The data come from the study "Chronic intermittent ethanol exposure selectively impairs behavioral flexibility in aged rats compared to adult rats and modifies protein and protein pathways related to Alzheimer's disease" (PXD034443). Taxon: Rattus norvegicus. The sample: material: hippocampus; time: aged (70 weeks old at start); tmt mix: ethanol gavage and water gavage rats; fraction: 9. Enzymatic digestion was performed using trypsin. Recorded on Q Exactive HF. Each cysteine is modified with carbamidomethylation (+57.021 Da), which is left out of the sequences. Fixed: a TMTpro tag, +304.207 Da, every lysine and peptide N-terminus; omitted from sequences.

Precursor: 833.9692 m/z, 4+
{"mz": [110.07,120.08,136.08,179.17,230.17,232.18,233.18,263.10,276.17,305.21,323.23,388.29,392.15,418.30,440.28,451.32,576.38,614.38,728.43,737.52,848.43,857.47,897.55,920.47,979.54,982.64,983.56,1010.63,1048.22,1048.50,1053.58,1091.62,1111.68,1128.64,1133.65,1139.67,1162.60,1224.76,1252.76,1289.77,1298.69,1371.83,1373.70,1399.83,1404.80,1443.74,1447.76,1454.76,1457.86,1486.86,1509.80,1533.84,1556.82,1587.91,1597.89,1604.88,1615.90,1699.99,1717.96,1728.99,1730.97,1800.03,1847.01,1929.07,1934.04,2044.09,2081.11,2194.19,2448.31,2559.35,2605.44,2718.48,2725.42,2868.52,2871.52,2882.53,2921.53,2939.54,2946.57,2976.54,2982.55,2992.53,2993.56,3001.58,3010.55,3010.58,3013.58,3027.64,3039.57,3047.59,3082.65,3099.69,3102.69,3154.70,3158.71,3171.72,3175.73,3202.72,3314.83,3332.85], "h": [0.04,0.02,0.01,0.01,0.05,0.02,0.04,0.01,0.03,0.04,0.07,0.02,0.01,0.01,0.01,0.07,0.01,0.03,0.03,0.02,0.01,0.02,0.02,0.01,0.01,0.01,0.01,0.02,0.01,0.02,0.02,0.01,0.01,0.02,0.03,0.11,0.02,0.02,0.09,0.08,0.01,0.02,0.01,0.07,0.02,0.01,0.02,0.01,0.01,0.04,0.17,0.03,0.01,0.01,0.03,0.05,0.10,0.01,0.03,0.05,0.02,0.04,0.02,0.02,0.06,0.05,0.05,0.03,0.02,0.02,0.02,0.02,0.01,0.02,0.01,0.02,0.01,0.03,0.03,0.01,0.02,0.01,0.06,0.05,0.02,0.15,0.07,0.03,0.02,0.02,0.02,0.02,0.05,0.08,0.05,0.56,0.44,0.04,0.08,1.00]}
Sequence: KCLELFSELAEDKENYK
Certainty: high, 99%
Other contenders: none found
Chemical formula: C125[13C]28H246N26[15N]8O44S; Share of listed intensity explained: 47%; Cleavages seen: 16 of 16; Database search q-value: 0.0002; From protein: Heat shock protein HSP 90-beta (Hsp90ab1, P34058); Position in protein: 411-427; Order not fixed by the main ion series: none
Peak identities: 451.32: y1; 614.38: y2; 728.43: y3; 857.47: y4; 1289.77: y5; 1404.80: y6; 1533.84: y7; 1604.88: y8; 1717.96: y9; 1847.01: y10; 1934.04: y11; 2081.11: y12; 2194.19: y13; 1298.69: y16^2; 737.52: b1; 897.55: b2; 1010.63: b3; 1139.67: b4; 1252.76: b5; 1399.83: b6; 1486.86: b7; 1615.90: b8; 1728.99: b9; 1800.03: b10; 1929.07: b11; 2044.09: b12; 2605.44: b14; 2882.53: b16; 1597.89: b8-H2O; 982.64: a3; 1111.68: a4; 1224.76: a5; 1371.83: a6; 1587.91: a8; 3332.85: precursor; 120.08: immonium F; 136.08: immonium Y; 305.21: intact tag